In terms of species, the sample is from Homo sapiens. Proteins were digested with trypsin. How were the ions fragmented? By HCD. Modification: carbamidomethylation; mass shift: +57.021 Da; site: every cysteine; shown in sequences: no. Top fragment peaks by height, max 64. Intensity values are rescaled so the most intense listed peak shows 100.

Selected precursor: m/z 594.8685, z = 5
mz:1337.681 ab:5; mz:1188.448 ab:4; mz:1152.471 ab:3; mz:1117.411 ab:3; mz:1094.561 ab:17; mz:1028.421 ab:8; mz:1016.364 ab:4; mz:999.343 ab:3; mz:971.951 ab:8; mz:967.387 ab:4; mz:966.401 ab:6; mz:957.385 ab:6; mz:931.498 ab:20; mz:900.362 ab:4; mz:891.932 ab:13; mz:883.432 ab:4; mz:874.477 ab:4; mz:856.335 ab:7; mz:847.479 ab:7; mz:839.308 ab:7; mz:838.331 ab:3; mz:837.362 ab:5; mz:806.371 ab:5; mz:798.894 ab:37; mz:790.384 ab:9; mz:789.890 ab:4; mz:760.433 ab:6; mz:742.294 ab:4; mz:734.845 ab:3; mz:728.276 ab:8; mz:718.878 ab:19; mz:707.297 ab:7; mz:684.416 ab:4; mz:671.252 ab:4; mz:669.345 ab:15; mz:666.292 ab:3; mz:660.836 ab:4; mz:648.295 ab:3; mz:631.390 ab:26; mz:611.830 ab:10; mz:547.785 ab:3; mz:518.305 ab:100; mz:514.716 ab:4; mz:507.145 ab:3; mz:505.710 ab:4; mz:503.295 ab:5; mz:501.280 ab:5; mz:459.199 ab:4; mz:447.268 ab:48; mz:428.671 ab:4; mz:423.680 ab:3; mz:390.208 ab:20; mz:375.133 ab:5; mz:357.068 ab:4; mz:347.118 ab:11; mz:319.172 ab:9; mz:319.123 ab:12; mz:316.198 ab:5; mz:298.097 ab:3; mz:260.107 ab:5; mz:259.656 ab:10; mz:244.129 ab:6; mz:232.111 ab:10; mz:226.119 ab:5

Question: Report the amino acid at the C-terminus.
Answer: Lysine, K.

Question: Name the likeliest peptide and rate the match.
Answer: ATQCHGSTGQCWCVDKYGNELAGSRK
Confidence: 99%
Other possibilities: nothing close

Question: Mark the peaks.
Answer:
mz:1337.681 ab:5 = y12; mz:1188.448 ab:4 = b11; mz:1152.471 ab:3 = n/a; mz:1117.411 ab:3 = n/a; mz:1094.561 ab:17 = y10; mz:1028.421 ab:8 = b10; mz:1016.364 ab:4 = n/a; mz:999.343 ab:3 = n/a; mz:971.951 ab:8 = y16^2; mz:967.387 ab:4 = n/a; mz:966.401 ab:6 = n/a; mz:957.385 ab:6 = n/a; mz:931.498 ab:20 = y9; mz:900.362 ab:4 = b9; mz:891.932 ab:13 = y15^2; mz:883.432 ab:4 = n/a; mz:874.477 ab:4 = y8; mz:856.335 ab:7 = n/a; mz:847.479 ab:7 = n/a; mz:839.308 ab:7 = n/a; mz:838.331 ab:3 = n/a; mz:837.362 ab:5 = n/a; mz:806.371 ab:5 = n/a; mz:798.894 ab:37 = y14^2; mz:790.384 ab:9 = y14-NH3^2; mz:789.890 ab:4 = y14-H2O^2; mz:760.433 ab:6 = y7; mz:742.294 ab:4 = b7; mz:734.845 ab:3 = n/a; mz:728.276 ab:8 = n/a; mz:718.878 ab:19 = y13^2; mz:707.297 ab:7 = n/a; mz:684.416 ab:4 = n/a; mz:671.252 ab:4 = n/a; mz:669.345 ab:15 = y12^2; mz:666.292 ab:3 = n/a; mz:660.836 ab:4 = y12-NH3^2; mz:648.295 ab:3 = n/a; mz:631.390 ab:26 = y6; mz:611.830 ab:10 = y11^2; mz:547.785 ab:3 = y10^2; mz:518.305 ab:100 = y5; mz:514.716 ab:4 = b10^2; mz:507.145 ab:3 = internal CWC; mz:505.710 ab:4 = b10-H2O^2; mz:503.295 ab:5 = n/a; mz:501.280 ab:5 = y5-NH3; mz:459.199 ab:4 = n/a; mz:447.268 ab:48 = y4; mz:428.671 ab:4 = n/a; mz:423.680 ab:3 = n/a; mz:390.208 ab:20 = n/a; mz:375.133 ab:5 = internal CVD; mz:357.068 ab:4 = n/a; mz:347.118 ab:11 = internal CW; mz:319.172 ab:9 = n/a; mz:319.123 ab:12 = internal CW-CO; mz:316.198 ab:5 = y6^2; mz:298.097 ab:3 = internal CH; mz:260.107 ab:5 = internal CV; mz:259.656 ab:10 = y5^2; mz:244.129 ab:6 = internal DK; mz:232.111 ab:10 = internal CV-CO; mz:226.119 ab:5 = n/a

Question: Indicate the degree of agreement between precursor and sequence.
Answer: The mass error is +3.2 ppm, as the calculated m/z is 594.8666.

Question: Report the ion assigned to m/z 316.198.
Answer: The identity of the m/z 316.198 peak is y6^2: the last 6 residues (LAGSRK), charge 2+.

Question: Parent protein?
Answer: Testican-1 (SPOCK1, Q08629), residues 345 to 370.